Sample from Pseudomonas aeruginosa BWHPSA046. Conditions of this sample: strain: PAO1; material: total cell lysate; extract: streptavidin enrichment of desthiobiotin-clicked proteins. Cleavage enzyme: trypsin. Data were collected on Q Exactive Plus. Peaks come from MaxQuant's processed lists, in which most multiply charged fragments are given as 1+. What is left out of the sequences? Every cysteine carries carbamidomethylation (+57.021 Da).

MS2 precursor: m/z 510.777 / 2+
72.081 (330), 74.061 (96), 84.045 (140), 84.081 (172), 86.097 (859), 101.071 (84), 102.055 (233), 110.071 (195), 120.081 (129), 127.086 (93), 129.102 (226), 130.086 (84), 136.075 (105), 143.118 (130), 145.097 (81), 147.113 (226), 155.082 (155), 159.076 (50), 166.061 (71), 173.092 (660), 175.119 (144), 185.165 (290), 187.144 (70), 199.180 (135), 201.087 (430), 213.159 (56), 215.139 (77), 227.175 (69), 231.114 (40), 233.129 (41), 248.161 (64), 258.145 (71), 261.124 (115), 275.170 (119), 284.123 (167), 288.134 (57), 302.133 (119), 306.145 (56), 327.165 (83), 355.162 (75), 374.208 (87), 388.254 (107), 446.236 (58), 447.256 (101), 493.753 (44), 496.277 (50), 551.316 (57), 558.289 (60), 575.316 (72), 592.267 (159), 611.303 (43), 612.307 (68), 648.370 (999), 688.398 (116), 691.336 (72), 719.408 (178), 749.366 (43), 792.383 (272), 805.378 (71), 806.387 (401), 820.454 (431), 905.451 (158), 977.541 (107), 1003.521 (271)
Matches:
1) AETAPYLQK (confidence 90%)
Chemical formula: C46H73N11O15
Calculated mass: 1019.5288 Da
Explained intensity: 56%
Bond coverage: 7 of 8
Protein's organism: Pseudomonas aeruginosa
Precursor neutral mass: 1019.539 Da
Identified fragments:
72.081 330 ?
74.061 96 T immonium
84.045 140 E-18 immonium
84.081 172 K-17 immonium
86.097 859 L/I immonium
101.071 84 Q immonium
102.055 233 E immonium
110.071 195 ?
120.081 129 ?
127.086 93 ?
129.102 226 y1-18
130.086 84 y1-17
136.075 105 Y immonium
143.118 130 ?
145.097 81 ?
147.113 226 y1
155.082 155 ?
159.076 50 ?
166.061 71 ?
173.092 660 a2
175.119 144 ?
185.165 290 ?
187.144 70 ?
199.180 135 ?
201.087 430 b2
213.159 56 ?
215.139 77 ?
227.175 69 ?
231.114 40 ?
233.129 41 int PY-28
248.161 64 ?
258.145 71 y2-17
261.124 115 int PY
275.170 119 y2
284.123 167 b3-18
288.134 57 ?
302.133 119 b3
306.145 56 ?
327.165 83 ?
355.162 75 b4-18
374.208 87 int PYL
388.254 107 y3
446.236 58 ?
447.256 101 ?
493.753 44 ?
496.277 50 ?
551.316 57 y4
558.289 60 ?
575.316 72 ?
592.267 159 ?
611.303 43 ?
612.307 68 ?
648.370 999 y5
688.398 116 ?
691.336 72 ?
719.408 178 y6
749.366 43 ?
792.383 272 ?
805.378 71 ?
806.387 401 ?
820.454 431 y7
905.451 158 ?
977.541 107 ?
1003.521 271 ?